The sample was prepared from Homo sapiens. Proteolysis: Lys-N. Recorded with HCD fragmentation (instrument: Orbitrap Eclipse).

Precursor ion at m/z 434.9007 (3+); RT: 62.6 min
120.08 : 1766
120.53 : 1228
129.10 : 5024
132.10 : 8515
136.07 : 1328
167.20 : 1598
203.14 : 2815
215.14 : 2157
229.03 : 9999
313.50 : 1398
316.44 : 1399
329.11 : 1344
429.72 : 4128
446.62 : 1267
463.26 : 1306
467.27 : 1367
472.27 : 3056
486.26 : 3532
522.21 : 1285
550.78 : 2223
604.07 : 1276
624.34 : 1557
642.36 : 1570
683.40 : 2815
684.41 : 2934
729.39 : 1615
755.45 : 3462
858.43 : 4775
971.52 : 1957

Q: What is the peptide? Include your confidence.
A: KRDLSEELEAL
Confidence: 99%
Other candidates: none close

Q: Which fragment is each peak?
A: 132.10 is y1 | 203.14 is y2 | 729.39 is b6 | 858.43 is b7 | 429.72 is b7^2+ | 971.52 is b8 | 486.26 is b8^2+ | 550.78 is b9^2+

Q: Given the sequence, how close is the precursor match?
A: Against the calculated m/z of 434.9015, the error is -1.9 ppm.

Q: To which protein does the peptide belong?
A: Myosin-10 (MYH10, P35580), residues 1141 to 1151.

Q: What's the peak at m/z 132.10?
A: m/z 132.10 is labelled y1, which refers to the last residue (L), charge 1+.